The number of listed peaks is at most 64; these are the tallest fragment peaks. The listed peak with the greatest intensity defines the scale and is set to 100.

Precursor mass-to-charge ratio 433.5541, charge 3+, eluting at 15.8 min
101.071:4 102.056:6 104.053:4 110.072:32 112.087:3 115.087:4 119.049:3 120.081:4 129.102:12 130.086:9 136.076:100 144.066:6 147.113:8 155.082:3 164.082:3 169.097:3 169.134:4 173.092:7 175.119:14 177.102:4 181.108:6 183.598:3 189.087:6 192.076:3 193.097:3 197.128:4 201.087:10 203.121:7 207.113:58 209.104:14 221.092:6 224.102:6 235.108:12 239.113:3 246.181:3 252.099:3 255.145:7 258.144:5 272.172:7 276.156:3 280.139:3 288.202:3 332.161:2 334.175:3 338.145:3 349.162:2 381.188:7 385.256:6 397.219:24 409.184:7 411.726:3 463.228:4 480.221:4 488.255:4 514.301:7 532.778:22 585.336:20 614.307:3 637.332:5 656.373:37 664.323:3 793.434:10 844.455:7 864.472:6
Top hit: AYAEAHAAELPR, almost certain
Formula: C57H87N17O18 | Calculated mass: 1297.6415 Da | Precursor error: -0.8 ppm | Explained intensity: 72% | Bond coverage: 10 of 11 | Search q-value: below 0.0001 | Protein's organism: Myxococcus xanthus
Ions assigned: [(102.06, "imm E"), (110.07, "imm H"), (112.09, "imm R-17"), (136.08, "imm Y"), (173.09, "internal AE-28"), (175.12, "y1"), (181.11, "internal AH-28"), (201.09, "internal AE"), (207.11, "a2"), (209.10, "internal AH"), (235.11, "b2"), (255.15, "y2-17"), (272.17, "y2"), (280.14, "internal AHA"), (338.15, "internal EAH"), (385.26, "y3"), (397.22, "y7(2+)"), (409.18, "internal AEAH"), (488.26, "y9-18(2+)"), (514.30, "y4"), (532.78, "y10(2+)"), (585.34, "y5"), (614.31, "y11(2+)"), (656.37, "y6"), (793.43, "y7"), (864.47, "y8")]

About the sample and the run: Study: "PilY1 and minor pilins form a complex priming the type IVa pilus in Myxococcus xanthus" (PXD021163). Sampled organism(s): Myxococcus xanthus DK 1622. Conditions of this sample: strain: DK1622 derivative. Protease: trypsin. The spectra were recorded on Q Exactive.